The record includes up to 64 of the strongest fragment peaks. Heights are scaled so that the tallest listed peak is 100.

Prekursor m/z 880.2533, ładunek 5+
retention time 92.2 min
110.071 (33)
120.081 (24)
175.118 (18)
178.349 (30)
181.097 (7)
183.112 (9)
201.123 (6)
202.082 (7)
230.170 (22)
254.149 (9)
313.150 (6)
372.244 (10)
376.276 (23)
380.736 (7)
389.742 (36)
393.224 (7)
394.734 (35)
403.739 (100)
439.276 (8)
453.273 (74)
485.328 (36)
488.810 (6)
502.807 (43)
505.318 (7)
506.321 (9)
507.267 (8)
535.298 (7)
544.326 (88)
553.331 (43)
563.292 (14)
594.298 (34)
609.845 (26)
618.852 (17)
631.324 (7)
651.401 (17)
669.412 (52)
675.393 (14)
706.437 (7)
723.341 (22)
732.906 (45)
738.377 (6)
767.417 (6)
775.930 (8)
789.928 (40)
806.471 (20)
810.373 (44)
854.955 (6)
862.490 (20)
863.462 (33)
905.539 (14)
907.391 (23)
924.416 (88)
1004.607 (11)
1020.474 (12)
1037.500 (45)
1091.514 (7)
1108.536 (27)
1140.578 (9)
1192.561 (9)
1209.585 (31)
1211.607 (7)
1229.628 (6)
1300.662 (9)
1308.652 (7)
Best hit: [+229.1629]-AALPSHVVTMLDNFPTNLHPM[+15.9949]SQLSAAVTALNSESNFAR
Probability: 90%
Precursor error: +3.5 ppm
Matched intensity: 84%
Bonds covered: 23 of 38
Protein's organism: Homo sapiens
Neutral mass: 4396.230 Da
Ion assignments: 110.071: immonium H | 120.081: immonium F | 175.118: y1 | 183.112: VT-H2O internal | 201.123: VT internal | 202.082: NS internal | 230.170: cleaved tag | 313.150: PTN internal | 372.244: b2 | 393.224: y3 | 394.734: b6-H2O^2 | 403.739: b6^2 | 453.273: b7^2 | 485.328: b3 | 502.807: b8^2 | 507.267: y4 | 544.326: b9-H2O^2 | 553.331: b9^2 | 563.292: PTNLH internal | 594.298: y5 | 609.845: b10-H2O^2 | 618.852: b10^2 | 651.401: b5-H2O | 669.412: b5 | 675.393: b11^2 | 723.341: y6 | 732.906: b12^2 | 789.928: b13^2 | 806.471: b6 | 810.373: y7 | 854.955: b14-NH3^2 | 863.462: b14^2 | 905.539: b7 | 907.391: y8-NH3 | 924.416: y8 | 1004.607: b8 | 1020.474: y9-NH3 | 1037.500: y9 | 1091.514: y10-NH3 | 1108.536: y10 | 1192.561: y11-NH3 | 1209.585: y11 | 1308.652: y12

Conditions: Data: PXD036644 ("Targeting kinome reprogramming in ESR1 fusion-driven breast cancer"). The study's record names Homo sapiens and Mus musculus. Recorded for this sample: material: patient-derived xenograft tumor; clinical group: ER-positive breast cancer; fraction: 05. Peptides were generated by digestion with trypsin. Acquisition details: instrument LTQ Orbitrap, fragmentation HCD.